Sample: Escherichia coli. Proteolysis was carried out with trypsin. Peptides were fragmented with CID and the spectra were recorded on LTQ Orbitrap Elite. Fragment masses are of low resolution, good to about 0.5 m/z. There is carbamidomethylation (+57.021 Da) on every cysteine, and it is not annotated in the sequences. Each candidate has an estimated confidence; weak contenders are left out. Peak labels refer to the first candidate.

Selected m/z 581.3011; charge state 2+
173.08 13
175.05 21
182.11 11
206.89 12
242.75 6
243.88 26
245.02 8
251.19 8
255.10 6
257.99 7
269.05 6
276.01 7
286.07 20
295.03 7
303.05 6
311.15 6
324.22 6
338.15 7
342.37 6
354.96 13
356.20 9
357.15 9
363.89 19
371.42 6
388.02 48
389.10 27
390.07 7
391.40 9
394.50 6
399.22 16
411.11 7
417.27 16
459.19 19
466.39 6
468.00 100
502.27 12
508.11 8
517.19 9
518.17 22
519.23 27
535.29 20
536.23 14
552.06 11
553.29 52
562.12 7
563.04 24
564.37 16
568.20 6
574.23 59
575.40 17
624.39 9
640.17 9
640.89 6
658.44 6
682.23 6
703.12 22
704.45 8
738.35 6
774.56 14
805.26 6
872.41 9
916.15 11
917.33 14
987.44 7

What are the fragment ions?
| m/z | ion |
|---|---|
| 175.05 | y1 |
| 517.19 | y4 |
| 574.23 | y5 |
| 703.12 | y6 |
| 774.56 | y7 |
| 388.02 | b3 |
| 459.19 | b4 |
| 872.41 | b8 |
| 987.44 | b9 |
| 206.89 | b2-H2O |
| 575.40 | y5 isotope |

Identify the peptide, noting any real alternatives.
[-17.0265]-QLYAEGKVDR
Estimated probability: 99%

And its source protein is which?
Phosphogluconate dehydratase (edd, P0ADF7), residues 195 to 204.

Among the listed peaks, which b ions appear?
b3, b4, b8 and b9.